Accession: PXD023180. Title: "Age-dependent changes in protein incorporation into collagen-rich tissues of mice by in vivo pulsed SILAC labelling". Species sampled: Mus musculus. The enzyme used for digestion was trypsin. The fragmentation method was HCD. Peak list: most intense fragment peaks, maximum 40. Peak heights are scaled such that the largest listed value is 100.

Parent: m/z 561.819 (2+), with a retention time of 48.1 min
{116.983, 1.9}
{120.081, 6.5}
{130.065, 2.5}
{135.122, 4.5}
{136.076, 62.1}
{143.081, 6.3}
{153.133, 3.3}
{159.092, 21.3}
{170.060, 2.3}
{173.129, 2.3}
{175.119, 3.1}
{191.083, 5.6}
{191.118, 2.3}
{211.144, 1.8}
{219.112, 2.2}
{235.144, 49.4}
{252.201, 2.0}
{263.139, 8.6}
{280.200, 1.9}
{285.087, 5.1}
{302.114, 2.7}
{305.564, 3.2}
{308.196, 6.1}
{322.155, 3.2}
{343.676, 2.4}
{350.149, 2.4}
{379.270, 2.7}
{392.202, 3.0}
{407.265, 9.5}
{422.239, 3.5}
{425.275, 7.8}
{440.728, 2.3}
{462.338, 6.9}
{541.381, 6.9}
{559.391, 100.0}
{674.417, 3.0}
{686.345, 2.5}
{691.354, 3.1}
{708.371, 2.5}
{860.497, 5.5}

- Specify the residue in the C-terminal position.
  It is lysine (K).

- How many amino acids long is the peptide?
  Residue count: 9.

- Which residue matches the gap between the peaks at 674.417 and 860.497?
  Here the gap is 186.080, a match for tryptophan (W) with its residue mass of 186.079.

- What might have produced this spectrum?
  {"VYWDPPLVK(+6)": 0.99}

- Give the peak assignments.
  135.122 → y1-H2O
136.076 → Imm-Y
153.133 → y1
159.092 → Imm-W
211.144 → internal-PL
235.144 → a2
252.201 → y2
263.139 → b2
280.200 → y5 2+
302.114 → internal-WD
308.196 → internal-PPL
322.155 → internal-YW-CO
350.149 → internal-YW
407.265 → internal-PPLV
422.239 → y7-NH3 2+
462.338 → y4
559.391 → y5
674.417 → y6
860.497 → y7

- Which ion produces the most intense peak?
  m/z: 559.391 | Ion: y5 | Description: the last 5 residues (PPLVK), charge 1+

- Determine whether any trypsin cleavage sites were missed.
  No missed cleavages.